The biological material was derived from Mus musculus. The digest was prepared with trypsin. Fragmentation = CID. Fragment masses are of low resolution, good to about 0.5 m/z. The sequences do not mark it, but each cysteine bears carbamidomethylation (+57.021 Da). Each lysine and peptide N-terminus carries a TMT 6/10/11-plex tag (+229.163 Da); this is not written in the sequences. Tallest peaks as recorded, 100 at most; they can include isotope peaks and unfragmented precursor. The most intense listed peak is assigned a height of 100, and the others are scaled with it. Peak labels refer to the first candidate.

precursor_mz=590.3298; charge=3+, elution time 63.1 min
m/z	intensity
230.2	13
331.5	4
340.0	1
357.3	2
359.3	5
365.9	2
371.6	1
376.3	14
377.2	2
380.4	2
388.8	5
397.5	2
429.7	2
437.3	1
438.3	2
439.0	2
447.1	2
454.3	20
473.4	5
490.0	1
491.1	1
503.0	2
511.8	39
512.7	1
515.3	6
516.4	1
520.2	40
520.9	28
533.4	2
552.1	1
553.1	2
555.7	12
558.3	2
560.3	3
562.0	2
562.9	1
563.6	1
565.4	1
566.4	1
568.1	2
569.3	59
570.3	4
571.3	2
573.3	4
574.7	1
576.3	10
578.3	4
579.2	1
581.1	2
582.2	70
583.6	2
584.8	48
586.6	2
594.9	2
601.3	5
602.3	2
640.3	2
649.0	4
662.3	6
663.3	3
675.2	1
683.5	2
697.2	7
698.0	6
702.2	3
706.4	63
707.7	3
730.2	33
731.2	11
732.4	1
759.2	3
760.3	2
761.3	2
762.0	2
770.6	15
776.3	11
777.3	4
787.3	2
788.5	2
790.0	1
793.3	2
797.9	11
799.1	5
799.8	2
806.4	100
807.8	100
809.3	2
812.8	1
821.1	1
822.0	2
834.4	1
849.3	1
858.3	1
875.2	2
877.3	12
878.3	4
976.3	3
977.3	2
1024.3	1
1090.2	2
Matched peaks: y(1) +K 376.3; y(6)++ 520.2; y(7)++ +E 584.8; y(8)++ +Q 649.0; y(9)++ +N 706.4; b(3) +ENQ 601.3; b(4) +E 730.2; b(5) +F 877.3; b(6) +V 976.3; y(2)-NH3 515.3; y(4)-NH3 776.3; a(3) 573.3; y(7)-NH3++ or y(7)-H2O++ 576.3; y(1) 13C 377.2; y(2)-NH3 13C 516.4; b(3) 13C 602.3; b(4) 13C 731.2; y(4)-NH3 13C 777.3; b(5) 13C 878.3; b(6) 13C 977.3
ID: ENQEFVNFRK (high, 99%)
Modifications: only the fixed ones
Elemental formula: C74[13C]8H127N19[15N]2O22
Precursor mass error: +0.1 ppm
Matched intensity: 31%
Protein match: Protein NipSnap homolog 2 (Nipsnap2, O55126)
Neutral mass: 1767.968 Da
Residues the ladder does not order: N7-R9